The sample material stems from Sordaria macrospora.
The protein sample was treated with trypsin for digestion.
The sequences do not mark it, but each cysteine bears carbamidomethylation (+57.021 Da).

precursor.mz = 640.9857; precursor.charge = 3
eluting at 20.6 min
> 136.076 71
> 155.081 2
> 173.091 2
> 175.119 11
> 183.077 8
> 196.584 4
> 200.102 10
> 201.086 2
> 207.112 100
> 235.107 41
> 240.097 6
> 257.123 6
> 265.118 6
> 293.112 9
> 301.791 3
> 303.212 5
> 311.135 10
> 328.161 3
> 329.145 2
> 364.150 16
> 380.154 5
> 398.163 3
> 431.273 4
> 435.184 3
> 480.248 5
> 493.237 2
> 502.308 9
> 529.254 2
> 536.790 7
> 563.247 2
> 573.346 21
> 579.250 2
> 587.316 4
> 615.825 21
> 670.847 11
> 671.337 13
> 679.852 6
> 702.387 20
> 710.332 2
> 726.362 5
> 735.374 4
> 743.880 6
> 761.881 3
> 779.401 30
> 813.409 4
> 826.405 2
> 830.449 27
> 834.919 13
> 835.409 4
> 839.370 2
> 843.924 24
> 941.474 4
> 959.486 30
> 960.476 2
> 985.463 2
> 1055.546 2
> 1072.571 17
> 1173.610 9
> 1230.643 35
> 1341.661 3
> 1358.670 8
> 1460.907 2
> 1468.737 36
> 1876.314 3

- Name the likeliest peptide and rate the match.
    AYEAQQGTLEQEAAQKR, probability 0.99

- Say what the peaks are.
  136.076 imm Y
173.091 int(EA-CO)
175.119 y1
183.077 int(EA-H2O)
200.102 int(AQ)
201.086 int(EA)
207.112 a2
235.107 b2
257.123 int(QQ)
265.118 int(YE-CO)
293.112 int(YE)
303.212 y2
311.135 int(EAQ-H2O)
328.161 int(AQQ)
329.145 int(EAQ)
364.150 b3
431.273 y3
435.184 b4
480.248 y8++
502.308 y4
536.790 y9++
563.247 b5
573.346 y5
587.316 y10++
615.825 y11++
670.847 y12-H2O++
671.337 y12-NH3++
679.852 y12++
702.387 y6
735.374 y13-NH3++
743.880 y13++
779.401 y14++
813.409 y7-NH3
830.449 y7
834.919 y15-H2O++
835.409 y15-NH3++
843.924 y15++
941.474 y8-H2O
959.486 y8
1055.546 y9-NH3
1072.571 y9
1173.610 y10
1230.643 y11
1341.661 y12-NH3
1468.737 y13-H2O

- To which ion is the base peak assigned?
  The ion a2 accounts for m/z 207.112: the first 2 residues (AY), charge 1+, minus CO.

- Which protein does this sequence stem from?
  Structural maintenance of chromosomes protein (SMACR_04013, A0A8S8ZMK8), residues 823 to 839.